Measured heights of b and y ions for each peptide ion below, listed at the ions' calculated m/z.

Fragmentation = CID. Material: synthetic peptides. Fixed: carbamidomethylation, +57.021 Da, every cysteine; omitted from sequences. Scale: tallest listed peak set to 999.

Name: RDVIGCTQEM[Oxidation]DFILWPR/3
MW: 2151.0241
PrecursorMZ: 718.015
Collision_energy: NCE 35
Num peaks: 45
271.16 1 b5 2+
272.14 310 b2
272.17 310 y2
286.17 8 y4 2+
351.17 4 b6 2+
371.20 26 b3
401.70 16 b7 2+
416.25 4 y6 2+
458.25 591 y3
465.73 9 b8 2+
484.29 82 b4
530.25 38 b9 2+
541.31 26 b5
547.28 24 y8 2+
571.34 295 y4
603.77 57 b10 2+
611.80 33 y9 2+
661.28 129 b11 2+
675.83 66 y10 2+
684.42 146 y5
701.34 111 b6
726.35 38 y11 2+
734.81 163 b12 2+
791.36 430 b13 2+
802.39 32 b7
806.37 25 y12 2+
831.49 62 y6
834.88 108 y13 2+
847.90 884 b14 2+
891.42 34 y14 2+
930.45 44 b8
940.94 999 b15 2+
940.96 999 y15 2+
946.51 70 y7
989.46 48 b16 2+
998.47 15 y16 2+
1059.49 18 b9
1093.55 43 y8
1206.52 8 b10
1222.59 27 y9
1321.55 6 b11
1350.65 8 y10
1451.70 1 y11
1581.70 5 b13
1694.79 2 b14

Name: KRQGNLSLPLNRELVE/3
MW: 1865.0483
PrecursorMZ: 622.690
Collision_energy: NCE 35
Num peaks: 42
207.13 1 b3 2+
247.13 72 y2
285.20 16 b2
292.67 4 b5 2+
323.18 1 y5 2+
349.21 77 b6 2+
360.21 6 y3
380.20 2 y6 2+
392.72 85 b7 2+
413.26 23 b3
436.75 8 y7 2+
449.27 529 b8 2+
470.28 5 b4
485.27 460 y8 2+
489.26 26 y4
497.79 45 b9 2+
541.81 67 y9 2+
554.34 91 b10 2+
584.33 31 b5
585.33 18 y10 2+
611.36 46 b11 2+
641.87 2 y11 2+
645.36 22 y5
689.41 30 b12 2+
697.41 62 b6
727.40 1 y13 2+
753.93 125 b13 2+
759.40 105 y6
784.44 56 b7
791.43 5 y14 2+
810.47 869 b14 2+
860.00 999 b15 2+
869.48 70 y15 2+
872.48 51 y7
897.53 429 b8
969.54 817 y8
994.58 2 b9
1082.62 37 y9
1107.66 1 b10
1169.65 16 y10
1221.71 1 b11
1282.74 1 y11

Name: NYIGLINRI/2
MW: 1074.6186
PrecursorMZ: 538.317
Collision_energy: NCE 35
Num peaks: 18
258.17 1 y4 2+
278.11 330 b2
288.20 32 y2
343.22 2 y6 2+
391.20 665 b3
399.76 65 y7 2+
402.25 256 y3
448.22 89 b4
472.77 736 b8 2+
481.30 72 y8 2+
515.33 441 y4
561.30 144 b5
628.41 96 y5
674.39 111 b6
685.44 999 y6
788.43 17 b7
798.52 609 y7
944.53 59 b8

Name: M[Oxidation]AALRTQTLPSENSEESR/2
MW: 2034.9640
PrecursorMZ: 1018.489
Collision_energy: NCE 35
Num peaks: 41
391.19 227 y3
403.20 19 b4
517.72 13 y9 2+
520.24 22 y4
550.30 11 b10 2+
559.30 58 b5
574.26 30 y10 2+
593.82 42 b11 2+
607.27 57 y5
624.79 12 y11 2+
658.34 11 b12 2+
660.35 59 b6
715.36 43 b13 2+
721.31 692 y6
739.34 53 y13 2+
788.41 106 b7
817.39 56 y14 2+
823.40 21 b15 2+
850.35 78 y7
873.93 68 y15 2+
887.92 78 b16 2+
889.46 143 b8
909.45 96 y16 2+
931.43 76 b17 2+
937.39 122 y8
944.97 135 y17 2+
1002.54 592 b9
1034.44 999 y9
1099.59 25 b10
1147.52 305 y10
1186.62 17 b11
1248.57 280 y11
1315.67 380 b12
1376.63 75 y12
1429.71 51 b13
1477.68 325 y13
1645.79 237 b15
1746.86 11 y15
1774.83 274 b16
1861.86 75 b17
1888.94 11 y17

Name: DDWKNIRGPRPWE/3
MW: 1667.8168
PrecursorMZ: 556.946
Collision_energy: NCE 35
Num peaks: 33
231.06 32 b2
273.12 1 b4 2+
294.15 6 y4 2+
330.14 5 b5 2+
334.14 13 y2
342.68 10 y5 2+
371.19 9 y6 2+
417.14 45 b3
431.19 96 y3
449.24 67 y7 2+
464.74 54 b7 2+
493.25 47 b8 2+
505.78 119 y8 2+
541.77 37 b9 2+
545.24 260 b4
562.80 415 y9 2+
587.29 13 y4
619.82 69 b10 2+
626.85 844 y10 2+
659.28 31 b5
668.35 13 b11 2+
684.35 50 y5
719.89 999 y11 2+
741.37 131 y6
761.39 105 b12 2+
772.36 10 b6
777.40 49 y12 2+
897.47 2 y7
928.46 1 b7
985.48 2 b8
1010.55 1 y8
1124.60 1 y9
1238.64 1 b10

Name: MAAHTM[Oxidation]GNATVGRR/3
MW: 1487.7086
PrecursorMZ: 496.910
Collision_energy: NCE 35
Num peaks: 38
166.11 60 y2 2+
175.12 131 y1
194.62 11 y3 2+
203.08 102 b2
206.09 2 b4 2+
244.16 15 y4 2+
274.12 111 b3
294.68 40 y5 2+
330.14 16 b6 2+
330.20 16 y6 2+
331.22 12 y2
387.22 15 y7 2+
388.24 75 y3
411.18 155 b4
415.67 79 b8 2+
415.73 79 y8 2+
451.19 32 b9 2+
487.31 61 y4
489.25 140 y9 2+
501.71 2 b10 2+
512.23 52 b5
539.77 547 y10 2+
551.24 7 b11 2+
588.36 28 y5
608.30 654 y11 2+
643.82 999 y12 2+
657.81 59 b13 2+
659.26 18 b6
659.39 18 y6
679.34 728 y13 2+
716.29 5 b7
773.44 3 y7
830.33 6 b8
830.46 6 y8
901.37 16 b9
1002.41 9 b10
1101.48 1 b11
1158.50 1 b12

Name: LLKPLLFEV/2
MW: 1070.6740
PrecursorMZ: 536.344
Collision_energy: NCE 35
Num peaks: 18
227.18 209 b2
247.13 92 y2
355.27 163 b3
394.20 335 y3
413.28 98 b7 2+
423.26 264 y7 2+
452.32 32 b4
477.80 999 b8 2+
479.80 193 y8 2+
507.28 227 y4
565.41 113 b5
620.37 2 y5
678.49 380 b6
717.42 836 y6
825.56 559 b7
845.51 803 y7
954.60 181 b8
958.60 40 y8

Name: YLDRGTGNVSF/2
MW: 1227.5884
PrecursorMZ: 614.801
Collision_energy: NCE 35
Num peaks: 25
253.12 379 y2
277.15 42 b2
303.16 1 b5 2+
352.19 38 y3
382.19 1 b7 2+
392.18 34 b3
419.21 3 y8 2+
439.21 26 b8 2+
466.23 105 y4
476.73 10 y9 2+
488.75 199 b9 2+
523.25 689 y5
532.26 717 b10 2+
548.28 40 b4
605.30 61 b5
624.30 8 y6
681.32 25 y7
706.35 116 b6
763.37 39 b7
837.42 46 y8
877.42 163 b8
952.45 182 y9
976.48 999 b9
1063.52 122 b10
1065.53 10 y10